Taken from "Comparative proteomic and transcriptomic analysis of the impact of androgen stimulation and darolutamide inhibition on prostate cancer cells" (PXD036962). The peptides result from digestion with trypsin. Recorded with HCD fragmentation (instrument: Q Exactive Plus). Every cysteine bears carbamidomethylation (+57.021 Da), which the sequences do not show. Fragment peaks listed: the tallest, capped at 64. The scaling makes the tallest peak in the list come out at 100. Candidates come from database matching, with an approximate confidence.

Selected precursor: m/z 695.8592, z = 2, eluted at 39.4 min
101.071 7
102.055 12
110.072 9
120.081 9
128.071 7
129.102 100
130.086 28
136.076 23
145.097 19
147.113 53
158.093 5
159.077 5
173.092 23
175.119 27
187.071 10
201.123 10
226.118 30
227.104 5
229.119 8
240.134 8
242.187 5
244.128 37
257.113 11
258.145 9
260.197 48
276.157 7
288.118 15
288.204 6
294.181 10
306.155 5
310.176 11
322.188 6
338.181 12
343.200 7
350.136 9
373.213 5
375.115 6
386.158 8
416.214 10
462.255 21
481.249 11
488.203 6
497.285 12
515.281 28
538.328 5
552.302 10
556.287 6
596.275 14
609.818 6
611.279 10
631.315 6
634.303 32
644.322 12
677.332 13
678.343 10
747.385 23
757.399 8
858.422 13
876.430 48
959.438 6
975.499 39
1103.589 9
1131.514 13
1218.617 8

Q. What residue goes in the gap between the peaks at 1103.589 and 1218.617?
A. A gap of 115.028 fits aspartate (D), residue mass 115.027.

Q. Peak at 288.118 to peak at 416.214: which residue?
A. A difference of 128.096 is observed; it matches lysine (K), residue mass 128.095.

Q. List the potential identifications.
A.
1. TADKVELGDSDLK (prob. 99%)

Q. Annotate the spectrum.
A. 102.055 = imm(E) | 129.102 = y1-H2O | 130.086 = y1-NH3 | 145.097 = a2 | 147.113 = y1 | 159.077 = internal AD-CO | 173.092 = b2 | 187.071 = internal AD | 201.123 = internal VE-CO | 229.119 = internal VE | 242.187 = y2-H2O | 244.128 = internal DK | 260.197 = y2 | 288.118 = b3 | 343.200 = internal DKV | 375.115 = internal GDSD | 416.214 = b4 | 462.255 = y4 | 515.281 = b5 | 552.302 = y10++ | 609.818 = y11++ | 634.303 = y6 | 644.322 = b6 | 747.385 = y7 | 757.399 = b7 | 858.422 = y8-H2O | 876.430 = y8 | 975.499 = y9 | 1103.589 = y10 | 1131.514 = b11 | 1218.617 = y11

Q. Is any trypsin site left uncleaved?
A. 1: after K4.

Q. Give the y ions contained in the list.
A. y1, y2, y4, y6, y7, y8, y9, y10 and y11.

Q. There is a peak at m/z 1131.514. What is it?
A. The annotation at m/z 1131.514 is b11, which stands for the first 11 residues (TADKVELGDSD), charge 1+.